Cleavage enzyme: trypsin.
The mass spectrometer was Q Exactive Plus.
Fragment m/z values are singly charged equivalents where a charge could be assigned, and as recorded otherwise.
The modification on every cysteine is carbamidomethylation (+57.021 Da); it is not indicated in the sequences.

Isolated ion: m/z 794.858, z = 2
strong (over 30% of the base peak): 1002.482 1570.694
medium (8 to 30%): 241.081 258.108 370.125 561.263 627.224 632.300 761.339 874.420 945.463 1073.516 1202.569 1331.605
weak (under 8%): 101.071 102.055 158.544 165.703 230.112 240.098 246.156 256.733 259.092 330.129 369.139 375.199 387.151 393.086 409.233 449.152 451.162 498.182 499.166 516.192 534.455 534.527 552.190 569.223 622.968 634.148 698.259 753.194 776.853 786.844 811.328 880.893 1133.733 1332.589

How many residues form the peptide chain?
15 residues in total.

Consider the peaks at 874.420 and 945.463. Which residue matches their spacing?
Here the gap is 71.043, a match for alanine (A) with its residue mass of 71.037.

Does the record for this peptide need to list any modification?
No, none to report.

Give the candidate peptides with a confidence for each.
QEEEAGALEAGEEAR
Reliability: 0.99

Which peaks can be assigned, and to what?
a1 (101.071), imm(E) (102.055), a2 (230.112), b2-H2O (240.098), b2-NH3 (241.081), y2 (246.156), b2 (258.108), int. EE (259.092), int. EEA (330.129), b3-H2O (369.139), b3-NH3 (370.125), y3 (375.199), b3 (387.151), b4-H2O (498.182), b4-NH3 (499.166), b4 (516.192), y5 (561.263), b5-H2O (569.223), b6-NH3 (627.224), y6 (632.300), b7-NH3 (698.259), y7 (761.339), y8 (874.420), y9 (945.463), y10 (1002.482), y11 (1073.516), y12 (1202.569), y13 (1331.605)

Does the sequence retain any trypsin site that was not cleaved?
Zero.